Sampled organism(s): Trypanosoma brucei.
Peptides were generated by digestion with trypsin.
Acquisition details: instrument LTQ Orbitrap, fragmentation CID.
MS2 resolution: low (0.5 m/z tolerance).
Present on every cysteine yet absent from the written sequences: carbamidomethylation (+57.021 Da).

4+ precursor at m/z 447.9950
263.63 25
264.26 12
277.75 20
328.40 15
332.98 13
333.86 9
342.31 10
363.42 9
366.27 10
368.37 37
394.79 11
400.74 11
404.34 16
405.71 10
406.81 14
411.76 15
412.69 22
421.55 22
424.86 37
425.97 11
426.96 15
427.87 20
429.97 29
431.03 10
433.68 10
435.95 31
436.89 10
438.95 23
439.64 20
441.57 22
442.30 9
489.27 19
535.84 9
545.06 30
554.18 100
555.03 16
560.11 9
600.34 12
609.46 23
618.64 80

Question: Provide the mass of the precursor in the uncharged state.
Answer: A neutral mass of 1787.951 Da follows from (m/z − 1.00728) × 4.

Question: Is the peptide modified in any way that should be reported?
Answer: Yes, it bears oxidation on M11.

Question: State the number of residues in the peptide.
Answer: The peptide has 15 residues.

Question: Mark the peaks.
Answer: 342.31 (b6^2), 368.37 (y6^2), 404.34 (y3), 424.86 (y7^2), 489.27 (y8^2), 554.18 (y9^2 or b5), 618.64 (y10^2)

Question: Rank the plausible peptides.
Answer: LRQGVEEELAM[Oxidation]LKEK
Estimated confidence: firm

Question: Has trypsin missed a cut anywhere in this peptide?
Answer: 2, after R2 and K13.

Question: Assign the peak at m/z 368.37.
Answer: The peak at m/z 368.37 is assigned to y6^2, which represents the last 6 residues (AMLKEK), charge 2+.

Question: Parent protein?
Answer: 73 kDa paraflagellar rod protein (PFRC, Q26789), residues 485 to 499.

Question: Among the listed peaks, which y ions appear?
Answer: y3, y6, y7, y8 and y10.